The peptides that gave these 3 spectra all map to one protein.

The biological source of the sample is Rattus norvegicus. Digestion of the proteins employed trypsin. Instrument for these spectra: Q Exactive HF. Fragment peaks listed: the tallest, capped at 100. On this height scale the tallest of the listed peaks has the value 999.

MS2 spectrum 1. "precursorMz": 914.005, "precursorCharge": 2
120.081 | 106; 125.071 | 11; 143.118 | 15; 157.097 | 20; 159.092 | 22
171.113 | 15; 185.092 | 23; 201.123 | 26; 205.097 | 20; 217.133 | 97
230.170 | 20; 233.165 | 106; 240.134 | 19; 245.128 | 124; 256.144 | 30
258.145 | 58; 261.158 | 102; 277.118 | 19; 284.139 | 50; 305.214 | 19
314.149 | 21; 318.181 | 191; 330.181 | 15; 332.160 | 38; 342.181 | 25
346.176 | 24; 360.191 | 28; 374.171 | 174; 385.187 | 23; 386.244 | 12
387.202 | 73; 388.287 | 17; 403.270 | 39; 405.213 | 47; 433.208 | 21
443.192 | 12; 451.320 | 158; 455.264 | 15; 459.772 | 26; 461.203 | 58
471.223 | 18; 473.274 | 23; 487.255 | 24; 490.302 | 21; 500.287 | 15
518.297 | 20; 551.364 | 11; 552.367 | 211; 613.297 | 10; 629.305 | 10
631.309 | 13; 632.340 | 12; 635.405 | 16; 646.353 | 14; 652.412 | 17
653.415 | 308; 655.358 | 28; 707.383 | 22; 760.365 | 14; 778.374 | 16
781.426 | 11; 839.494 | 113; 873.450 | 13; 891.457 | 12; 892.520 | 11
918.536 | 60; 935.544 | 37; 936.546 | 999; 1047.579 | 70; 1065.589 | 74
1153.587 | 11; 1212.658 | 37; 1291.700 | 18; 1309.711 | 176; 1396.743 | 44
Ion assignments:
m/z 120.08: imm F
m/z 143.12: internal-GL-CO
m/z 157.10: internal-SP-CO
m/z 159.09: imm W
m/z 171.11: internal-GL
m/z 185.09: internal-SP
m/z 201.12: internal-LS
m/z 205.10: internal-FG
m/z 217.13: internal-PF-CO
m/z 233.17: a2
m/z 240.13: internal-GLS-H2O
m/z 245.13: internal-PF
m/z 256.14: internal-PW-CO
m/z 258.15: internal-GLS
m/z 261.16: b2
m/z 277.12: internal-FE
m/z 284.14: internal-PW
m/z 305.21: intact tag
m/z 314.15: internal-SPF-H2O
m/z 318.18: b3
m/z 332.16: internal-SPF
m/z 374.17: internal-PFE
m/z 385.19: internal-PWT
m/z 405.21: internal-FGLS
m/z 451.32: y1
m/z 461.20: internal-SPFE
m/z 471.22: internal-PFEP
m/z 490.30: a5
m/z 500.29: b5-H2O
m/z 518.30: b5
m/z 552.37: y2
m/z 635.41: y3-H2O
m/z 646.35: y8-H2O^2
m/z 653.42: y3
m/z 655.36: y8^2
m/z 839.49: y4
m/z 873.45: b8-H2O
m/z 891.46: b8
m/z 918.54: y5-H2O
m/z 936.55: y5
m/z 1047.58: y6-H2O
m/z 1065.59: y6
m/z 1212.66: y7
m/z 1291.70: y8-H2O
m/z 1309.71: y8
m/z 1396.74: y9
Top hit: LFGLSPFEPWTTK[TMTpro]
Confidence in the match: 0.99
Alternative assignments: none close

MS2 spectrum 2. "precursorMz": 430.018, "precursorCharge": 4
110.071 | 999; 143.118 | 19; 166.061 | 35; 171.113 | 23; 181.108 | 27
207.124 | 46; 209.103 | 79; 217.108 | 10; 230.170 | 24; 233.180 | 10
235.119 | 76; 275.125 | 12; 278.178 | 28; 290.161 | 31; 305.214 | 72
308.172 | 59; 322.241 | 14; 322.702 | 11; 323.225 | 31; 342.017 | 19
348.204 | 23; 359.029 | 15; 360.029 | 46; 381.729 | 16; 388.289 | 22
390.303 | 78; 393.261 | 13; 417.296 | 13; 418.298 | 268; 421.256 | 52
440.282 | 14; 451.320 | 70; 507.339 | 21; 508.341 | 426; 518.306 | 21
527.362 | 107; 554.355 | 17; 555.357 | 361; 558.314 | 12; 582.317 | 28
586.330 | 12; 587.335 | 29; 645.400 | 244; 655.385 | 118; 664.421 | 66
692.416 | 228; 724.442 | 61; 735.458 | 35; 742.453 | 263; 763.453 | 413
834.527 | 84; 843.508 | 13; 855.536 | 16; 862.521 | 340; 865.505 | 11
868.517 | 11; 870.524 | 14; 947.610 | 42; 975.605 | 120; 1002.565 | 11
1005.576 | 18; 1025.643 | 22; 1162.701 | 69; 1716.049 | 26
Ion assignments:
m/z 110.07: imm H
m/z 143.12: internal-AV-CO
m/z 171.11: internal-AV
m/z 181.11: internal-HA-CO
m/z 207.12: internal-PH-CO
m/z 209.10: internal-HA
m/z 235.12: internal-PH
m/z 275.13: internal-HH
m/z 305.21: intact tag
m/z 308.17: internal-HAV
m/z 348.20: internal-IPH
m/z 390.30: a1
m/z 418.30: b1
m/z 421.26: internal-HAVI
m/z 451.32: y1
m/z 508.34: y2
m/z 527.36: a2
m/z 555.36: b2
m/z 645.40: y3
m/z 664.42: a3
m/z 692.42: b3
m/z 724.44: y4-H2O
m/z 735.46: a4
m/z 742.45: y4
m/z 763.45: b4
m/z 834.53: a5
m/z 855.54: y5
m/z 862.52: b5
m/z 947.61: a6
m/z 975.61: b6
m/z 1025.64: y7
m/z 1162.70: y8
Top hit: [TMTpro]-LHHAVIPHGK[TMTpro]
Confidence in the match: 0.99
Alternative assignments: none close

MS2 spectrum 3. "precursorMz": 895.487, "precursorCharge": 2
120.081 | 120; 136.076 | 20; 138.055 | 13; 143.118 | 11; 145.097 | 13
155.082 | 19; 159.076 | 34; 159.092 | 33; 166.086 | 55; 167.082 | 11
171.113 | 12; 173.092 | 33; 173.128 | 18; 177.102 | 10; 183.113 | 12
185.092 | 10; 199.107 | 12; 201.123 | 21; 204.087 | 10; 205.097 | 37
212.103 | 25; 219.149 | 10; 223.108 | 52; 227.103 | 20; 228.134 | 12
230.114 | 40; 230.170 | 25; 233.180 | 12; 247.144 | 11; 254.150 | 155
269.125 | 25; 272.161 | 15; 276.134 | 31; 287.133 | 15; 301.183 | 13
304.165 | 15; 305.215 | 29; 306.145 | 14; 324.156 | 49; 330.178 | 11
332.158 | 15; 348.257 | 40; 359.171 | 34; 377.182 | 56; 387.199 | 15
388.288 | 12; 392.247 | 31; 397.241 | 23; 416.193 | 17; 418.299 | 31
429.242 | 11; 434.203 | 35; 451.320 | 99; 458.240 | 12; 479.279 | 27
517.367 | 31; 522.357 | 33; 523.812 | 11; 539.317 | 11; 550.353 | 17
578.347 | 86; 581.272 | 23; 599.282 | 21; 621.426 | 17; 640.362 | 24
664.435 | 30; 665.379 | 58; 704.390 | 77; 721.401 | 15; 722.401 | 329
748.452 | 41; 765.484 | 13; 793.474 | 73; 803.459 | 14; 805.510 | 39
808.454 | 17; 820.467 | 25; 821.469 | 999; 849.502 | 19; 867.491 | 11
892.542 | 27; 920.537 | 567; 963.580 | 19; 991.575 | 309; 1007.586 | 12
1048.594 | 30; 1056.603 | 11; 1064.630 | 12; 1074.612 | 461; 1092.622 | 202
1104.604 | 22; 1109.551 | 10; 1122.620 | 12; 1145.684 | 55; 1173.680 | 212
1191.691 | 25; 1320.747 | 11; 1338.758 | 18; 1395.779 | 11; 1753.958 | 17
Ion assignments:
m/z 120.08: imm F
m/z 143.12: internal-VA-CO
m/z 145.10: internal-AT-CO
m/z 155.08: internal-AT-H2O
m/z 159.08: internal-TG
m/z 166.09: y1
m/z 171.11: internal-VA
m/z 173.09: internal-AT
m/z 173.13: internal-TV-CO
m/z 183.11: internal-TV-H2O
m/z 201.12: internal-TV
m/z 205.10: y2-H2O
m/z 212.10: internal-GAT-H2O
m/z 219.15: internal-VF-CO
m/z 223.11: y2
m/z 230.11: internal-GAT
m/z 247.14: internal-VF
m/z 254.15: internal-VAT-H2O
m/z 272.16: internal-VAT
m/z 276.13: internal-FGA
m/z 287.13: internal-GATG
m/z 304.17: internal-VFG
m/z 305.22: intact tag
m/z 306.15: y3-H2O
m/z 324.16: y3
m/z 377.18: y4-H2O
m/z 392.25: b1
m/z 434.20: y5-H2O
m/z 479.28: b2
m/z 550.35: a3
m/z 578.35: b3
m/z 581.27: y6-H2O
m/z 599.28: y6
m/z 665.38: b4
m/z 704.39: b5-H2O
m/z 722.40: b5
m/z 793.47: a6
m/z 803.46: b6-H2O
m/z 821.47: b6
m/z 892.54: a7
m/z 920.54: b7
m/z 963.58: a8
m/z 991.58: b8
m/z 1064.63: a9
m/z 1074.61: b9-H2O
m/z 1092.62: b9
m/z 1173.68: b10-H2O
m/z 1191.69: b10
m/z 1320.75: b11-H2O
m/z 1338.76: b11
m/z 1395.78: b12
Top hit: [TMTpro]-SSVSGVVATVFGATGF
Confidence in the match: 0.99
Alternative assignments: none close

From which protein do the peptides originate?
NADH dehydrogenase [ubiquinone] 1 alpha subcomplex subunit 9, mitochondrial (Ndufa9, Q5BK63).

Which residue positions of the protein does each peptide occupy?
LHHAVIPHGK (36-45), SSVSGVVATVFGATGF (49-64), LFGLSPFEPWTTK (304-316).

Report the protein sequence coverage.
A total of 39 of 377 residues (10%).